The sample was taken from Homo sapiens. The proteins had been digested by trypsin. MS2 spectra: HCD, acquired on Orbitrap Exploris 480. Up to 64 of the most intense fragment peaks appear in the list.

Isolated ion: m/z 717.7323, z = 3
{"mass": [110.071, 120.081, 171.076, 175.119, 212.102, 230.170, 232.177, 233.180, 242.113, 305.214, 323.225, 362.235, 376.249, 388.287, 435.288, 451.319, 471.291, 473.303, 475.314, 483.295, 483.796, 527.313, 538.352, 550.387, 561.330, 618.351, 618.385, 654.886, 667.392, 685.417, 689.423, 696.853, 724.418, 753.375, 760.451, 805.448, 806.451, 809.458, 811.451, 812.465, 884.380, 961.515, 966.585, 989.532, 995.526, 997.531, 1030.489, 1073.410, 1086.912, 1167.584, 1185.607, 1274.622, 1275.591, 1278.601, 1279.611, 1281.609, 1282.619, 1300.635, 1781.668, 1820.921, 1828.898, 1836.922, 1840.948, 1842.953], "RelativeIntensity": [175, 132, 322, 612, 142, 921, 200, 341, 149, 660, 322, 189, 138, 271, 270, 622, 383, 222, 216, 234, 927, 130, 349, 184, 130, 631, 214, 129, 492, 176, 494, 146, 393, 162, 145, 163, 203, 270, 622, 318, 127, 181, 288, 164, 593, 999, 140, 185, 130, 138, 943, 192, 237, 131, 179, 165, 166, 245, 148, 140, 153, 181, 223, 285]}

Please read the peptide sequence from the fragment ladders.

Precursor at m/z 717.7323 and 3+, hence neutral mass 2150.175 Da.

y series, reading in from the C-terminus, initial value water plus a proton (19.018):
y1 451.319: +432.301 = K(+304.21)
y2 538.352: +87.033 = S
y3 667.392: +129.040 = E
y4 724.418: +57.026 = G
y5 811.451: +87.033 = S
y6 997.531: +186.080 = W
y8 1185.607: +188.076 = tentatively G + M, or S + T, order unknown
y9 1300.635: +115.028 = a mass that would fit D
From the final y ion to the whole peptide (MH+): 850.55 = tentatively K(+304.21) + N, after taking off the terminal +304.21, order unknown

The b ions, taken from the N-terminus, build up from a proton (1.007):
b1 362.235: +361.228 = G with the terminal +304.21
b(n) 966.585: +604.350 = residues not identified by this step

The complement of y 1300.635 lies 489.32 from b 362.235: tentatively G + K(+304.21), order unknown

From these steps alone: (tmtpro)-G[489.32 Da][115.028 Da][188.076 Da]WSGESK(tmtpro).

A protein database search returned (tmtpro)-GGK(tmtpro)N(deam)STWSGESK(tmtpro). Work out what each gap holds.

GK(tmtpro) accounts for the 489.32 gap (calc. 489.324).
N(deam) accounts for the 115.028 gap (calc. 115.027).
ST accounts for the 188.076 gap (calc. 188.080).
Total: 2150.179 Da calculated, 2150.175 Da from the precursor.

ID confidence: confident, 99%
Peaks accounted for:
mz,ion
451.319,y1
538.352,y2
667.392,y3
724.418,y4
811.451,y5
997.531,y6
1185.607,y8
1300.635,y9
362.235,b1
966.585,b4
483.796,b4²⁺
527.313,b5²⁺
1167.584,y8-H2O
1282.619,y9-H2O
305.214,intact tag